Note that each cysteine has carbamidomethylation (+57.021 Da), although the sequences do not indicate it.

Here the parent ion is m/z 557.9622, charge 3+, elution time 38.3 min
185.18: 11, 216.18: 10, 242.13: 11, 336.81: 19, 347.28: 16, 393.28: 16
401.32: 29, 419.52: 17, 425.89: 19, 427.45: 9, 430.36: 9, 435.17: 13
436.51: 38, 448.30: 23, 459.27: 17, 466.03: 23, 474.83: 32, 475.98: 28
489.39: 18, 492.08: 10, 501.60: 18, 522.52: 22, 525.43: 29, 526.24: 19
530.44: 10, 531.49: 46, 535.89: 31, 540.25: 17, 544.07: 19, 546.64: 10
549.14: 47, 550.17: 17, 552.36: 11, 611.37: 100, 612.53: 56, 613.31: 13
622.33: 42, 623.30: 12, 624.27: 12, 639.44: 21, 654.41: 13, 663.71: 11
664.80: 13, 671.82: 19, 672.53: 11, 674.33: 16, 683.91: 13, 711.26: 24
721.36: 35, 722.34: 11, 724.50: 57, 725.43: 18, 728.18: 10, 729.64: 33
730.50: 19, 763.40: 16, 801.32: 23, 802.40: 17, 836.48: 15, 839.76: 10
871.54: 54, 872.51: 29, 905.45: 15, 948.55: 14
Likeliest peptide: RTQTNAEFLYTISK
Assignment confidence: confident, 99%
Other candidates: n/a
Modified residues: none | Chemical formula: C74H118N20O24 | Calculated mass: 1670.8628 Da | Share of listed intensity explained: 39% | Backbone bonds with an ion: 7 of 13 | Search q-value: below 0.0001 | Protein: Transcription termination factor Rho (rho, U1FFI1) | Organism: Cutibacterium granulosum | Order not shown by the fragments: R1-A6, I12-S13
Ions assigned: 216.18: y2-H2O+, 336.81: b6++, 347.28: y3+, 401.32: b7++, 436.51: y7++, 448.30: y4+, 459.27: a4+, 474.83: b8++, 531.49: b9++, 611.37: y5+, 654.41: b6-H2O+ or b11-H2O++, 724.50: y6+, 725.43: y6+ M+1, 763.40: b13++, 801.32: b7+, 871.54: y7+, 872.51: y7+ M+1, 948.55: b8+

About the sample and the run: Source species: Cutibacterium granulosum DSM 20700. The sample was digested using trypsin. Note that the data were acquired on Orbitrap Fusion Lumos with CID fragmentation. Fragment masses are of low resolution, good to about 0.5 m/z.